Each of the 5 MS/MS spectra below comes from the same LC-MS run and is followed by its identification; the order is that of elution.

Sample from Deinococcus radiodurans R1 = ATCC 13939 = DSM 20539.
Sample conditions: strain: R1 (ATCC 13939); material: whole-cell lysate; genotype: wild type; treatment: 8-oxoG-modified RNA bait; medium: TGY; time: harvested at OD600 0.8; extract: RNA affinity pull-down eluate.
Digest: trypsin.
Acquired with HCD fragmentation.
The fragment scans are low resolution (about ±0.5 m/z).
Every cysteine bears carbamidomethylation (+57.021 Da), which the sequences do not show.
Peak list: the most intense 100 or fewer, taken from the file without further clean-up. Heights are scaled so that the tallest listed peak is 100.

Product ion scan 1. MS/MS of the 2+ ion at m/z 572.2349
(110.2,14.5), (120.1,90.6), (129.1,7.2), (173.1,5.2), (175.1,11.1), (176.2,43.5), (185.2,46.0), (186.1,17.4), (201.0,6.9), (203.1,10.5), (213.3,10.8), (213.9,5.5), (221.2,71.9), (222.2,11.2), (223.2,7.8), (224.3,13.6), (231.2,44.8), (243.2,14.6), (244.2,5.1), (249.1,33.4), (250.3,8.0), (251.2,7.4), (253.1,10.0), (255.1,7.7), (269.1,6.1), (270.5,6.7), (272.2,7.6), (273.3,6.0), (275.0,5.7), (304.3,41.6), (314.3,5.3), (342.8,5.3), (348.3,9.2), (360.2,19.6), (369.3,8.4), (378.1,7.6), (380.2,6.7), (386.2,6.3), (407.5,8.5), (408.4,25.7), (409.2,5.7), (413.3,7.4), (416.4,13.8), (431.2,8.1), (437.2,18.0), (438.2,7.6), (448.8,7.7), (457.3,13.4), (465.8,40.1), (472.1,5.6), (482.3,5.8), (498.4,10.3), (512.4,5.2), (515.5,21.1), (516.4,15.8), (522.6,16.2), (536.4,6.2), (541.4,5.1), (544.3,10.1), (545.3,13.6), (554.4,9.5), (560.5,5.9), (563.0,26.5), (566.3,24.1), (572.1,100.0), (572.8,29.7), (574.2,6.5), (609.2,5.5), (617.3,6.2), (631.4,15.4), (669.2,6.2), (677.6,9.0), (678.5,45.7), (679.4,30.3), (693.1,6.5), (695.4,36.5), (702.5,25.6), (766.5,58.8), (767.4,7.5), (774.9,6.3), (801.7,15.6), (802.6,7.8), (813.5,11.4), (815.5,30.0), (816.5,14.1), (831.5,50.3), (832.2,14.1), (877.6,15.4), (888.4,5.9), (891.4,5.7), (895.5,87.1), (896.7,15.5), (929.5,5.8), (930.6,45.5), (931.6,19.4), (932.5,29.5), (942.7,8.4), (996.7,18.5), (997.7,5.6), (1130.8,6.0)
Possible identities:
* FTEAEM[Oxidation]DER [0.99]
Modifications: oxidation on M6
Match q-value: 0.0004
Species: Deinococcus radiodurans
Fragment assignments: 175.1: y1 +R | 304.3: y2 +E | 566.3: y4 +M[Oxidation]D | 695.4: y5 +E | 348.3: y5^2+ | 766.5: y6 +A | 895.5: y7 +E | 249.1: b2 +FT | 231.2: b2-18 | 360.2: b3-18 | 560.5: b5-18 | 221.2: a2 | 767.4: y6 13C | 896.7: y7 13C

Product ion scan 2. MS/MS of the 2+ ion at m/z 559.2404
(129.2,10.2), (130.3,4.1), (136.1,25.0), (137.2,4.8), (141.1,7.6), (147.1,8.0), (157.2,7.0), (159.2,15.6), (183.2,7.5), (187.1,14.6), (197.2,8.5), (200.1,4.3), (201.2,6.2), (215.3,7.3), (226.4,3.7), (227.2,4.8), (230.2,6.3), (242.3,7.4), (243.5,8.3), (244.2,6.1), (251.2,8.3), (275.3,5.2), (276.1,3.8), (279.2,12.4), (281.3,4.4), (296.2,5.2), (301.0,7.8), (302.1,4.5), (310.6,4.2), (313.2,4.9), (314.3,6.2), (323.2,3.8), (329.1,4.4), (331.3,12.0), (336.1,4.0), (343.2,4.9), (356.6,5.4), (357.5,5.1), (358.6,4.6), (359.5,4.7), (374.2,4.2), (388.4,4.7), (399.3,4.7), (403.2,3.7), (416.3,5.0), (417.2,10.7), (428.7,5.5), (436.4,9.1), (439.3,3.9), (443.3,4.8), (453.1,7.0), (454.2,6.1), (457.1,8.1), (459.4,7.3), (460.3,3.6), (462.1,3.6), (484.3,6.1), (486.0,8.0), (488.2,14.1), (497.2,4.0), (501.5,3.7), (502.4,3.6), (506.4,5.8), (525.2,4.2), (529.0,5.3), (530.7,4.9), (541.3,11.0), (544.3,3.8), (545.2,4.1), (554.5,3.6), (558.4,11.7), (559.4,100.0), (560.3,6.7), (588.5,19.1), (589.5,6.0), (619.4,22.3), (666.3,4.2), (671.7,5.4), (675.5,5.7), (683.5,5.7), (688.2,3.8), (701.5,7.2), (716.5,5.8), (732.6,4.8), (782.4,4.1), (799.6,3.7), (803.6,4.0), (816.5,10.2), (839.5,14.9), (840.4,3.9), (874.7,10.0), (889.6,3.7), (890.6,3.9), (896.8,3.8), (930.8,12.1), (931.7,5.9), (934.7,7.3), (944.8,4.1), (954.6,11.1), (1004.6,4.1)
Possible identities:
* YDGYMAQNR [0.99]
Modifications: none
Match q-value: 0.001
Species: Deinococcus radiodurans
Fragment assignments: 417.2: y3 +QNR | 488.2: y4 +A | 619.4: y5 +M | 782.4: y6 +Y | 839.5: y7 +G | 954.6: y8 +D | 279.2: b2 +YD | 336.1: b3 +G | 157.2: y1-18 | 399.3: y3-18 | 251.2: a2 | 840.4: y7 13C

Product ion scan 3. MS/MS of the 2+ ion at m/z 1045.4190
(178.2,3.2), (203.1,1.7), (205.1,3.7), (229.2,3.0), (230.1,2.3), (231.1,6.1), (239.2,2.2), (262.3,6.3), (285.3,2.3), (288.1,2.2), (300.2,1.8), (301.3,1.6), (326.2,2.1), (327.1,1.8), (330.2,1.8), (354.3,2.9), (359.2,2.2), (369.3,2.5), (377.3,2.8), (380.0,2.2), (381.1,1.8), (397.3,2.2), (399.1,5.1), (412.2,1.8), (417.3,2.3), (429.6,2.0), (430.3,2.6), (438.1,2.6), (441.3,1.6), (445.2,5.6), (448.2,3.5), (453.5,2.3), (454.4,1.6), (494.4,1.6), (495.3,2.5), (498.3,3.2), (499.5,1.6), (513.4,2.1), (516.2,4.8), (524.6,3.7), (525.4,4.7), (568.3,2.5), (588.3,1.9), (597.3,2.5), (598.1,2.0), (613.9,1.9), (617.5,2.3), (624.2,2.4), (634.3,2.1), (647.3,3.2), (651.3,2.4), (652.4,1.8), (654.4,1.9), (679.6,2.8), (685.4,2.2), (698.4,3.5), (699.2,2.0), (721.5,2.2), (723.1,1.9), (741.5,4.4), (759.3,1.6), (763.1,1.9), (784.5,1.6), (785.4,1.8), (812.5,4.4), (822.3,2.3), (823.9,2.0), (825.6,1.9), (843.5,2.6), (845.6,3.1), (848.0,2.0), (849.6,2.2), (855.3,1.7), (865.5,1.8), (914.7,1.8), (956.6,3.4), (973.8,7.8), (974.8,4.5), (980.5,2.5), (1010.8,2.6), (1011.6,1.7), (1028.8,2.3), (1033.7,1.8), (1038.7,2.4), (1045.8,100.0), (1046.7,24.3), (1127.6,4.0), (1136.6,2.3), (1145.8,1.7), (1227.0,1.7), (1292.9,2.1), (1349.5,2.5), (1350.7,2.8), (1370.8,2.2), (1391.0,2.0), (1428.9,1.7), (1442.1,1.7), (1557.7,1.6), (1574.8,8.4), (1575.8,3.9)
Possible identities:
* TEVDAPGAGPDTTDEGEAGDGE [0.99]
Modifications: none
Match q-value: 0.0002
Species: Deinococcus radiodurans
Fragment assignments: 205.1: y2 +GE | 448.2: y5 +AGD | 634.3: y7 +GE | 763.1: y8 +E | 1349.5: y14 | 1574.8: y17 +PGA | 231.1: b2 +TE | 330.2: b3 +V | 445.2: b4 +D | 516.2: b5 +A | 359.2: y4-18 | 498.3: b5-18 | 203.1: a2 | 417.3: a4 | 1575.8: y17 13C

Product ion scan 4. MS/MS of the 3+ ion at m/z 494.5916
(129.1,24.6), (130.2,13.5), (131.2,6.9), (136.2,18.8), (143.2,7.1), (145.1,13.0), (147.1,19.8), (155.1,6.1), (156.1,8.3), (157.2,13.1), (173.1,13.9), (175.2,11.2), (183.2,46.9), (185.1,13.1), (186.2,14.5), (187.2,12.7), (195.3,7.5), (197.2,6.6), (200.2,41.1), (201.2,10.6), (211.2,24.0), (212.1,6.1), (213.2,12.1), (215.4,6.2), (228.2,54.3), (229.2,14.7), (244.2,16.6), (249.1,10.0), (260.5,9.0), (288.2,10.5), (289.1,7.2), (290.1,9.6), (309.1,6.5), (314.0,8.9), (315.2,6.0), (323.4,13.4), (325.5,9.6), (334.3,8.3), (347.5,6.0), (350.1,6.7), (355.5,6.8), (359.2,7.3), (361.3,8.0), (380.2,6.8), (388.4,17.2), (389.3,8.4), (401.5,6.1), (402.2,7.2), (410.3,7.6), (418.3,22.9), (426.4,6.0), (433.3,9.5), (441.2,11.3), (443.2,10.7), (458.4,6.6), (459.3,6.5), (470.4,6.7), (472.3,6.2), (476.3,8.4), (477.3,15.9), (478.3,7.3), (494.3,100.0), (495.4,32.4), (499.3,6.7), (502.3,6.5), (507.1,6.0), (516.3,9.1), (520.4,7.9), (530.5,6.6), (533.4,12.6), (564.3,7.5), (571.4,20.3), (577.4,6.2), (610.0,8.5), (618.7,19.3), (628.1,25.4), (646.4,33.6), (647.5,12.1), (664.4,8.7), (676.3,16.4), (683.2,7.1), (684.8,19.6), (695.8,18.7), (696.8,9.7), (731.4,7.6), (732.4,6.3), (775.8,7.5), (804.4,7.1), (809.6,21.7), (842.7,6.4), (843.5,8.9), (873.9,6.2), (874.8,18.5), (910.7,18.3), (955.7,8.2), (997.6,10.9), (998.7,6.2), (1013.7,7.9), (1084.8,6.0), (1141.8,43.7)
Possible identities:
* LNLGSSTYLDRDK [0.99]
Modifications: none
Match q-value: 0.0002
Species: Deinococcus radiodurans
Fragment assignments: 147.1: y1 +K | 418.3: y3 +RD | 533.4: y4 +D | 646.4: y5 +L | 809.6: y6 +Y | 910.7: y7 +T | 997.6: y8 +S | 499.3: y8^2+ | 1084.8: y9 +S | 1141.8: y10 +G | 571.4: y10^2+ | 628.1: y11^2+ +L | 684.8: y12^2+ +N | 228.2: b2 +LN | 129.1: y1-18 | 200.2: a2 | 136.2: imm(Y) | 647.5: y5 13C | 998.7: y8 13C

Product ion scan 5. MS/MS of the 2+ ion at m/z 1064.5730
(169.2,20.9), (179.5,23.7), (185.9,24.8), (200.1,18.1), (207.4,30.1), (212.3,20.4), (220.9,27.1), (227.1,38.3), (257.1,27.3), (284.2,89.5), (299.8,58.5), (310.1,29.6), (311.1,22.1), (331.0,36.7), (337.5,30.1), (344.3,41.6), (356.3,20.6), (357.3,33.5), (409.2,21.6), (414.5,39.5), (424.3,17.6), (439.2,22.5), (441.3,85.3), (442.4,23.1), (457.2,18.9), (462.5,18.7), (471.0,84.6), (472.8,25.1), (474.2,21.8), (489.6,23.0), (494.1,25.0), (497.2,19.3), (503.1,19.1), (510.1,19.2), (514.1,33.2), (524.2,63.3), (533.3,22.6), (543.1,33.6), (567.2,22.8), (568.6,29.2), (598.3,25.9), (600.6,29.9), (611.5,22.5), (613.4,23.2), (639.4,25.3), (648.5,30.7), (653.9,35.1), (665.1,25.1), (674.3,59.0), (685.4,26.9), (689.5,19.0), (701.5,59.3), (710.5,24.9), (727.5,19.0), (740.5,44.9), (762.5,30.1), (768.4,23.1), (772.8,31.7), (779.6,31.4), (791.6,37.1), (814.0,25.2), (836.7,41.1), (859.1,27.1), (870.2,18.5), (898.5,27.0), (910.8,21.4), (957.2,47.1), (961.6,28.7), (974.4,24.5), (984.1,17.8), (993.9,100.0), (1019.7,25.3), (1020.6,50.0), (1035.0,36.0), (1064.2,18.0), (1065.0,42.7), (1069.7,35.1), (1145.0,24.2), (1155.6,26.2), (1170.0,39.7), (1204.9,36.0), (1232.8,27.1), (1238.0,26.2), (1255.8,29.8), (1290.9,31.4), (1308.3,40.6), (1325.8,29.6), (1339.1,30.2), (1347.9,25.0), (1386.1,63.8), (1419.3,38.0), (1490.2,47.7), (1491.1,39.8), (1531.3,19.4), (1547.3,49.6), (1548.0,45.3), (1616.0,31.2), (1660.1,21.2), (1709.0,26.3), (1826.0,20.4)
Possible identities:
* IAGGAVIGAYSVITDSVIHER [0.90]
Modifications: none
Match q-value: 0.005
Species: Deinococcus radiodurans
Fragment assignments: 441.3: y3 +HER | 740.5: y6 +SVI | 1069.7: y9 +ITD | 1255.8: y11 +SV | 1490.2: y13 +AY | 1547.3: y14 +G | 1660.1: y15 +I | 639.4: b8 | 710.5: b9 +A | 424.3: y3-17 | 1238.0: y11-18 | 611.5: a8 | 442.4: y3 13C | 1491.1: y13 13C